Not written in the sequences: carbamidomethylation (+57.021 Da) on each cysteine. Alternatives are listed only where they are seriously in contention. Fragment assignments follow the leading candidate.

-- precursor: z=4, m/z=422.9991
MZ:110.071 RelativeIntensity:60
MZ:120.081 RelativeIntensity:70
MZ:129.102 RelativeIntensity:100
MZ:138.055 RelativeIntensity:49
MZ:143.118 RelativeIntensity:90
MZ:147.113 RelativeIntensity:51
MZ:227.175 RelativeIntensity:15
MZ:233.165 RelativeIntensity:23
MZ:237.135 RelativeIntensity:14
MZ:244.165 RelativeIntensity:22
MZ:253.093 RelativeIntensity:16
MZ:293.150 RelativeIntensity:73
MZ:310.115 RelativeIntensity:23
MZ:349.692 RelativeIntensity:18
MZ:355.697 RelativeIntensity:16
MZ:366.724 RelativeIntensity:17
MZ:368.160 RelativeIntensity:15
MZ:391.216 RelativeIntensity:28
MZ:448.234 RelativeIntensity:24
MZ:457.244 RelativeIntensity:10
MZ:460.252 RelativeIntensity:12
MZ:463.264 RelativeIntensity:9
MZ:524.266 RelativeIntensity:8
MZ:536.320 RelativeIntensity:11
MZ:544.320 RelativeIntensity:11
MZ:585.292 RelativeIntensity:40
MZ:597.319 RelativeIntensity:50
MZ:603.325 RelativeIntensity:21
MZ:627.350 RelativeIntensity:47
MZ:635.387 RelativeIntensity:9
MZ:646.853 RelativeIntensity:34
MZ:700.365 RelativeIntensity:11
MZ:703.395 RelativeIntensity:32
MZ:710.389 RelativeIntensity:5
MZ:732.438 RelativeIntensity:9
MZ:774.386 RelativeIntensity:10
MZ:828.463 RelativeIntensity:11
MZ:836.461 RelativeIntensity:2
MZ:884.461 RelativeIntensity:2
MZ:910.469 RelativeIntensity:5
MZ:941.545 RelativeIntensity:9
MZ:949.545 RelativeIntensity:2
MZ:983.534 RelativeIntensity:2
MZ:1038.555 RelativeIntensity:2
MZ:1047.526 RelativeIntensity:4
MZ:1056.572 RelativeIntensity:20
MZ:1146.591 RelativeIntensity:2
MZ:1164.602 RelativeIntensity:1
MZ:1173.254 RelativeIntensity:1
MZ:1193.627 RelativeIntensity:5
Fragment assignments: immonium H at 110.071 | immonium F at 120.081 | y_1-H2O at 129.102 | a_2 at 143.118 | y_1 at 147.113 | int. IL at 227.175 | int. VH at 237.135 | int. HD at 253.093 | y_2-NH3 at 293.150 | y_3 at 457.244 | y_9^2 at 597.319 | y_10^2 at 646.853 | y_5 at 700.365 | y_11^2 at 703.395 | y_6 at 828.463 | y_7 at 941.545 | y_8-H2O at 1038.555 | y_8 at 1056.572 | y_9 at 1193.627
Top candidate: AVILVHDIKKDFYK 0.99
Modified residues: none | Formula: C81H129N19O20 | Calculated monoisotopic mass: 1687.9661 Da | Intensity explained: 60% | Bonds covered: 9 of 13 | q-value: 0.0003 | Protein's organism: Homo sapiens | Measured neutral mass: 1687.967 Da | Order taken from the database: A1-I3, K10-D11, F12-Y13

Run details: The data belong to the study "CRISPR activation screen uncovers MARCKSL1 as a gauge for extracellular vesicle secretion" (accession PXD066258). Sample species: Homo sapiens. Peptides were generated by digestion with trypsin. Method used for fragmentation: HCD.